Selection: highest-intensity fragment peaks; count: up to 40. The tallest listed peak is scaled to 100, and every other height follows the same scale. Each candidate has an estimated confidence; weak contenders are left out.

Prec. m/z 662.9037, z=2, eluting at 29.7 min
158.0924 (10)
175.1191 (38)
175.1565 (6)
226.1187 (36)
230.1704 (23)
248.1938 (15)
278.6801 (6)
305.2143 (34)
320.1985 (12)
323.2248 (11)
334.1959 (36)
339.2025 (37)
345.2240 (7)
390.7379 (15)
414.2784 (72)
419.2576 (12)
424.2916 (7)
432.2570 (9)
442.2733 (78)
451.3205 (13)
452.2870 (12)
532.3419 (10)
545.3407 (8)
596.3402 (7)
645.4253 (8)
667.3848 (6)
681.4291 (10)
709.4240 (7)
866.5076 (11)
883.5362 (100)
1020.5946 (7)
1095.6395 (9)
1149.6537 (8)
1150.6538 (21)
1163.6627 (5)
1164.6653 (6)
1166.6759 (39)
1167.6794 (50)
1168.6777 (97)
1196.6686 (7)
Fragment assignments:
ion	m/z
y1-NH3	158.0924
y1	175.1191
cleaved tag	305.2143
PQL internal	339.2025
y3	345.2240
b4^2	390.7379
a1	414.2784
y4	432.2570
b1	442.2733
PQLL internal	452.2870
y5	545.3407
PQLLSG internal	596.3402
b3	667.3848
y8-NH3	866.5076
y8	883.5362
What it could be: {"(tmtpro)-HPQLLSGIR": 0.99}
Modifications: a TMTpro tag on the N-terminus
Mass error: -1.4 ppm
Matched intensity: 49%
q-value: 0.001

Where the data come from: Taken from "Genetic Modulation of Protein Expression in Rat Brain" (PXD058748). Sample from Rattus norvegicus. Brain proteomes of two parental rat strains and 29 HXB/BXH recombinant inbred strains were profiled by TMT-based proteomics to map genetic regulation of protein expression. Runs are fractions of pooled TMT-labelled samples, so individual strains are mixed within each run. Sample details: material: whole brain. The proteins were cleaved with trypsin. Spectra from Orbitrap Fusion, fragmentation method HCD.